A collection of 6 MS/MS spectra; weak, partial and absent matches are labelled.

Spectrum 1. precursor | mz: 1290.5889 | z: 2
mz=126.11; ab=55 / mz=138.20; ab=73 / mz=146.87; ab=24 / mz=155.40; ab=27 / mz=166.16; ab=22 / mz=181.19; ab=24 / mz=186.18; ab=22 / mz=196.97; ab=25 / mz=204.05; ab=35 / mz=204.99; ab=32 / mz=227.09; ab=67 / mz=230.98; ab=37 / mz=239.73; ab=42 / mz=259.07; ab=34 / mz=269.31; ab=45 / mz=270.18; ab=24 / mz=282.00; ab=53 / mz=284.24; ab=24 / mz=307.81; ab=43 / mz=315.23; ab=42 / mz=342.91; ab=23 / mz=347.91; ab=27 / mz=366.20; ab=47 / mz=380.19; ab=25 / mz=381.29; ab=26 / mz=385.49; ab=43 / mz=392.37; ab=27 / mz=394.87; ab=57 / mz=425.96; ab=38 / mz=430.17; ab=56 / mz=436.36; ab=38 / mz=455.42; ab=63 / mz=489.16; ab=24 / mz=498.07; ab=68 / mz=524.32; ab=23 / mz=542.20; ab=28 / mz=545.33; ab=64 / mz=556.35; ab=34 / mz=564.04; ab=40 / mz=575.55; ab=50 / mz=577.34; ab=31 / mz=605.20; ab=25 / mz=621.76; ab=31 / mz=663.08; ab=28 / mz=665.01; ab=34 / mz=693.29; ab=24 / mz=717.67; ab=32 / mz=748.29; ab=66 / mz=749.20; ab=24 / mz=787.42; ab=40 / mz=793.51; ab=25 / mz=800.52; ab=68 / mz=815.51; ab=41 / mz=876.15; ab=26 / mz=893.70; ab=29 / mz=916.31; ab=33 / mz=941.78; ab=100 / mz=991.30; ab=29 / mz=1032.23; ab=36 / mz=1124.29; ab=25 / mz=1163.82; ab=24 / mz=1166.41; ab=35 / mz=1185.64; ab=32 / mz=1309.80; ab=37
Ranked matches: no peptide assigned

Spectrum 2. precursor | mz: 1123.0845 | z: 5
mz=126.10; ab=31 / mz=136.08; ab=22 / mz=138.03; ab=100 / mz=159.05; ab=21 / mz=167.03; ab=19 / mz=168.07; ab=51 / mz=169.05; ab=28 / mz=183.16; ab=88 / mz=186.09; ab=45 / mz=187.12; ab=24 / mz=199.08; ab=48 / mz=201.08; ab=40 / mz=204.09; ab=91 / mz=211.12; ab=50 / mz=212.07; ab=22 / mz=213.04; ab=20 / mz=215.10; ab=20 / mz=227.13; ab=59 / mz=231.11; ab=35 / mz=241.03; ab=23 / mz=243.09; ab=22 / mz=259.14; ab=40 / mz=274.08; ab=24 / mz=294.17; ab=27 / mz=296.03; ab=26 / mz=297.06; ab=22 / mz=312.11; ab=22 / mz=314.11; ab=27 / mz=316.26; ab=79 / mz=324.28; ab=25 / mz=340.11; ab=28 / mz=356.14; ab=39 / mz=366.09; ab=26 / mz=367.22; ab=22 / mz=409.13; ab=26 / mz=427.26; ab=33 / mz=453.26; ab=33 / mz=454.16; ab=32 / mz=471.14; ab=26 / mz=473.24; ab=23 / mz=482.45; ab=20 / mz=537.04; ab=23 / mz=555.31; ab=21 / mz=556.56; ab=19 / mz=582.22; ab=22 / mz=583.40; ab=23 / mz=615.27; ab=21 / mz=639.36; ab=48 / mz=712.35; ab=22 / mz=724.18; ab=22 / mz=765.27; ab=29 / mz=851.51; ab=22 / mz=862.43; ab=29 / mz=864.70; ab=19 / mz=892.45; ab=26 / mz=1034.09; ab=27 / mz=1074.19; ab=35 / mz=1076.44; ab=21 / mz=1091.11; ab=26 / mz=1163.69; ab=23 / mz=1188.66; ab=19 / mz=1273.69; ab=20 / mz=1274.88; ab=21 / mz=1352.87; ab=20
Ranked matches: no confident match

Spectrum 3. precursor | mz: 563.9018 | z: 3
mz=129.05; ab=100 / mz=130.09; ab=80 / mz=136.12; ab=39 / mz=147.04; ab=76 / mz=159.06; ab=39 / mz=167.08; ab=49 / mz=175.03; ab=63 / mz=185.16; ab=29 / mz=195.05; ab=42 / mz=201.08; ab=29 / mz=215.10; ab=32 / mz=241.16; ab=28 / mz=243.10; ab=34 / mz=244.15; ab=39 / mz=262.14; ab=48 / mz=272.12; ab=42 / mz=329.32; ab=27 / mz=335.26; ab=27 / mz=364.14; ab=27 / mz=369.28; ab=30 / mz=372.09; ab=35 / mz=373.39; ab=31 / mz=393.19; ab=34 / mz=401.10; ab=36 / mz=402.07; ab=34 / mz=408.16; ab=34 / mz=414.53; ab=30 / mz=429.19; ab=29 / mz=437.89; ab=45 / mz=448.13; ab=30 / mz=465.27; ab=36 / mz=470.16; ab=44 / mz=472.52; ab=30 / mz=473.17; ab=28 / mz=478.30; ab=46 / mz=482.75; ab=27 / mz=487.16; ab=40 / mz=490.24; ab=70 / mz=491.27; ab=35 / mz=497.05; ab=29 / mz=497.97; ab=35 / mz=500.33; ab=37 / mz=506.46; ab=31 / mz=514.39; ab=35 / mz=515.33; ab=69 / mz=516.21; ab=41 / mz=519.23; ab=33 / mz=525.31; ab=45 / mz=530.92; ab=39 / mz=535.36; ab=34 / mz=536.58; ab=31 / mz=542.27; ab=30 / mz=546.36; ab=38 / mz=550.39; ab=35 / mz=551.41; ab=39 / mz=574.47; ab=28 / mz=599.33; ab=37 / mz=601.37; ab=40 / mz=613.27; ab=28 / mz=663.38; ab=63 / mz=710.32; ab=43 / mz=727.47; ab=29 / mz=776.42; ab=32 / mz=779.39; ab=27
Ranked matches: none found

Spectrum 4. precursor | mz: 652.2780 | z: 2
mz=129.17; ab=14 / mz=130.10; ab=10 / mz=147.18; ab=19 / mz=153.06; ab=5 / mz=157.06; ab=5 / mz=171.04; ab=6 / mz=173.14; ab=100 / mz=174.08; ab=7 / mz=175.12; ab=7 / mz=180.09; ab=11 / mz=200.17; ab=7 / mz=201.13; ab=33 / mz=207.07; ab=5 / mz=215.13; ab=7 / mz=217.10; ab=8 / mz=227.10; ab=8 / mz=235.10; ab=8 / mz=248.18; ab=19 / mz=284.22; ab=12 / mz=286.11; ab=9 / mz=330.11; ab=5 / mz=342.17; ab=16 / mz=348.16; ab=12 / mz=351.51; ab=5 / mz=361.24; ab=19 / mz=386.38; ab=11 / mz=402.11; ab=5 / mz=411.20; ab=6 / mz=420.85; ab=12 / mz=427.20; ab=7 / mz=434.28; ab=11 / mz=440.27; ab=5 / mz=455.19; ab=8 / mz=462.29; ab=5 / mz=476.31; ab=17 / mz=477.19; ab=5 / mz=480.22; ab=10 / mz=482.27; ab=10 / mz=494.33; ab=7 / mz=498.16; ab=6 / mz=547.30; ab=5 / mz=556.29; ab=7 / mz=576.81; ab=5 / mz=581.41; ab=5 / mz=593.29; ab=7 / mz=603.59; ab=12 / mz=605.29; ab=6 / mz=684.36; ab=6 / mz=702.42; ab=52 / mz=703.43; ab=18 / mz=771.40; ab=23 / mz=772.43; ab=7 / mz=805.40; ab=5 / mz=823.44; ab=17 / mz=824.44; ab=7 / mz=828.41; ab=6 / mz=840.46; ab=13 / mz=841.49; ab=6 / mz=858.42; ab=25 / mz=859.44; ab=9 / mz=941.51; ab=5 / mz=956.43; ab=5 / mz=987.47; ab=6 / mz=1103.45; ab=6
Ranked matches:
- SLM[+15.9949]SS[+79.9663]PEDLTK (0.90)
- SLM[+15.9949]S[+79.9663]SPEDLTK (0.10)
These differ only in where the modification sits.
Modified residues: oxidation on M3 and phosphorylation on S5 | Chemical formula: C50H87N12O24PS | Theoretical neutral mass: 1302.5415 Da | Matched intensity: 57% | Protein match: Microtubule-associated protein 1B (Map1b, P14873) | Position in protein: 825-835
Assigned peaks (best match):
- 129.17: y1-H2O
- 147.18: y1
- 173.14: a2
- 201.13: b2
- 248.18: y2
- 330.11: b3-H2O
- 348.16: b3
- 361.24: y3
- 386.38: y7-H3PO4 2+
- 476.31: y4
- 477.19: y4 iso1
- 603.59: parent-H3PO4 2+
- 605.29: y5
- 684.36: y6-H2O
- 702.42: y6
- 703.43: y6 iso1
- 771.40: y7-H3PO4
- 772.43: y7-H3PO4 iso1
- 828.41: b7
- 858.42: y8-H3PO4
- 859.44: y8-H3PO4 iso1
- 956.43: y8
- 1103.45: y9

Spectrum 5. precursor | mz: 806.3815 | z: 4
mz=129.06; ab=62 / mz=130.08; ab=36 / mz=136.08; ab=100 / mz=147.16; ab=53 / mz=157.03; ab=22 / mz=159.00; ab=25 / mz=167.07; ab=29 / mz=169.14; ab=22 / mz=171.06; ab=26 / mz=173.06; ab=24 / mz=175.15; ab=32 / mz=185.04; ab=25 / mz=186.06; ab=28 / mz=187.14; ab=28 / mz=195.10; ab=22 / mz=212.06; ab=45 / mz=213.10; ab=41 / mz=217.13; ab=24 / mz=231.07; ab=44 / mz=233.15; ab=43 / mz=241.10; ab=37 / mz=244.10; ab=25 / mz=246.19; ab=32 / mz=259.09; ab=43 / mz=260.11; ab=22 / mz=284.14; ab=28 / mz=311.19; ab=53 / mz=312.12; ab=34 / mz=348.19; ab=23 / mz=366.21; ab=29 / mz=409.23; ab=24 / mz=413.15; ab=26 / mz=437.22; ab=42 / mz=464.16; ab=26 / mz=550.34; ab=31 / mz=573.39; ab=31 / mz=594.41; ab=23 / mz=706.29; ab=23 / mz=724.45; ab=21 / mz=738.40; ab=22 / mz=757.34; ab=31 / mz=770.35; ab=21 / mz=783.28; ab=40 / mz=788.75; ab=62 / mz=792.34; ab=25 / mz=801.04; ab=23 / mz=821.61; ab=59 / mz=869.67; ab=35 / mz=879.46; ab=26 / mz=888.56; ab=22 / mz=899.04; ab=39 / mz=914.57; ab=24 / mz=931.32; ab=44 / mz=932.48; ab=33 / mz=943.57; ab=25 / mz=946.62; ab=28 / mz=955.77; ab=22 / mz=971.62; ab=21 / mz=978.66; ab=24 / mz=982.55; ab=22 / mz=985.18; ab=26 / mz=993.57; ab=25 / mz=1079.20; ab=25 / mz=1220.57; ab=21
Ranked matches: no confident match

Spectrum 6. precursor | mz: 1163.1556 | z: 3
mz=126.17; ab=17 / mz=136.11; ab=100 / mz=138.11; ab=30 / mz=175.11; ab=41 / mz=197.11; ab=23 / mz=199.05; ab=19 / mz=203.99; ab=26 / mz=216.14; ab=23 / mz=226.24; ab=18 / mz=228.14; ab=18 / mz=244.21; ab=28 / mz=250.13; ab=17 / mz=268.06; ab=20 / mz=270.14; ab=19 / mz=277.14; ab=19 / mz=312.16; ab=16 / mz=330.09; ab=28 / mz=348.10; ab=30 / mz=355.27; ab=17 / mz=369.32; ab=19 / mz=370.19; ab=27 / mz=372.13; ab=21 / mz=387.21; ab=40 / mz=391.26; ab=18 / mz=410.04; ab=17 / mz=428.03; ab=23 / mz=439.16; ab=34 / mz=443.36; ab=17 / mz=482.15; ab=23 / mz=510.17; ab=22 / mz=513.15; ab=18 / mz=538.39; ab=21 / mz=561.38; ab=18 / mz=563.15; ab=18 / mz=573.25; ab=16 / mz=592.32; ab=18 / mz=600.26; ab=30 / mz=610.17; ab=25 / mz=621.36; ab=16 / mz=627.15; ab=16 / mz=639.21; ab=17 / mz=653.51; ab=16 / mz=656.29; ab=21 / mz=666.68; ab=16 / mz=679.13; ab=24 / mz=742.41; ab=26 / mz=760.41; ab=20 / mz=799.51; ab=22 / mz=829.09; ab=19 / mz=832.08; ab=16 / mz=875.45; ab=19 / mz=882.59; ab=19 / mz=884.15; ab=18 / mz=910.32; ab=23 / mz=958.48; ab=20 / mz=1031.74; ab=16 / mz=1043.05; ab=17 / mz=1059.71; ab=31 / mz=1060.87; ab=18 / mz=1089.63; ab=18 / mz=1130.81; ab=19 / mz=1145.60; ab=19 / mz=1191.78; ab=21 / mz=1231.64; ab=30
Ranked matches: unassigned

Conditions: Biological source: Mus musculus. The mass spectrometer was Orbitrap Fusion Lumos. MS2 resolution: low (0.5 m/z tolerance).